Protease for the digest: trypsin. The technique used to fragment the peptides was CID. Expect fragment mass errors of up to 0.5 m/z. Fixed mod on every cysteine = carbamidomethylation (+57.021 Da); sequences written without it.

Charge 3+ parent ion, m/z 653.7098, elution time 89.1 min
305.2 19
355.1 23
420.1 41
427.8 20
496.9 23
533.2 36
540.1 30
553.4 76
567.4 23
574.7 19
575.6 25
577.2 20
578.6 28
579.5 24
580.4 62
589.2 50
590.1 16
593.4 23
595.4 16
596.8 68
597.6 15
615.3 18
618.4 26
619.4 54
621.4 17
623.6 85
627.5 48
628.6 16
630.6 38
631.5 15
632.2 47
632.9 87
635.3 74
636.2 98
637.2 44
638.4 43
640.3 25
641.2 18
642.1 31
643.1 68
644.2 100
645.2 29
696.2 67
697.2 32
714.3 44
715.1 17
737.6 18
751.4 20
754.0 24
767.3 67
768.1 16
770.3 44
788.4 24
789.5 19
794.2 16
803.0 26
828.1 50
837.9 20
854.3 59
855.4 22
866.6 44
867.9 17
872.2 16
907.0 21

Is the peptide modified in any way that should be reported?
Nope.

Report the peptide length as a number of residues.
A total of 18 residues.

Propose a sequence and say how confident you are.
KLLPVLQEALSAYLDSAK
Confidence: 99%

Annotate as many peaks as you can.
553.4 → b10++
596.8 → b11++
767.3 → y7
696.2 → y6
854.3 → y8
828.1 → b15++
632.2 → b12++
714.3 → b13++
770.3 → b14++
420.1 → y4
533.2 → y5
697.2 → y6 isotope
803.0 → y15++
355.1 → b3
496.9 → b9++
855.4 → y8 isotope
907.0 → b17++ or y17-H2O++
427.8 → y8++
305.2 → y3
768.1 → y7 isotope